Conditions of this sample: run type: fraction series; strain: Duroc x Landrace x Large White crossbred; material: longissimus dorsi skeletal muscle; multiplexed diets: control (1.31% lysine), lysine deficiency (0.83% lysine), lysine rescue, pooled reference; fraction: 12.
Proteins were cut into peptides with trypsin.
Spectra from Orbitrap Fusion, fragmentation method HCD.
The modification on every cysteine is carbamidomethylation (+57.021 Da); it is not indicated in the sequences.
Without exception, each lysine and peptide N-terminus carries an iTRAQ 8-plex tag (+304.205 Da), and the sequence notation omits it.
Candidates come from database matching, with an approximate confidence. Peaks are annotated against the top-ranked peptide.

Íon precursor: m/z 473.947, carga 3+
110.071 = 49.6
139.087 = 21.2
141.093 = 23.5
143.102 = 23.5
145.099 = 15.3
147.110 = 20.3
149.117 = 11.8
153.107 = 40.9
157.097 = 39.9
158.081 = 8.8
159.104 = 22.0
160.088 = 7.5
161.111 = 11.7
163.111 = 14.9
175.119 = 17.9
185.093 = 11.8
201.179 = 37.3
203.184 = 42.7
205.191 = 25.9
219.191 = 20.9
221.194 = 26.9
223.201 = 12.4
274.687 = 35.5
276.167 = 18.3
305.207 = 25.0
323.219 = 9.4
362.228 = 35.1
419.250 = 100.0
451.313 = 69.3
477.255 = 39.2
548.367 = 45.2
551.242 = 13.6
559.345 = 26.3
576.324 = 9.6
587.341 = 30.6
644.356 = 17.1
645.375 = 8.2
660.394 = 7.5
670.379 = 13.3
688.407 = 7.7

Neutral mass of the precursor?
With 1.00728 as the proton mass, (m/z − 1.00728) × 3 = 1418.819 Da.

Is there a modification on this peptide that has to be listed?
No, none to report.

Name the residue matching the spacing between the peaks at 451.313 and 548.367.
The residue matching the gap of 97.054 is proline (P), residue mass 97.053.

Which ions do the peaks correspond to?
mz,ion
274.69,y2++
305.21,cleaved tag
362.23,b1
419.25,b2
451.31,y1
548.37,y2
559.35,a4
587.34,b4
670.38,b5-H2O

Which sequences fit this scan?
GGPATPSPK (high, 98%)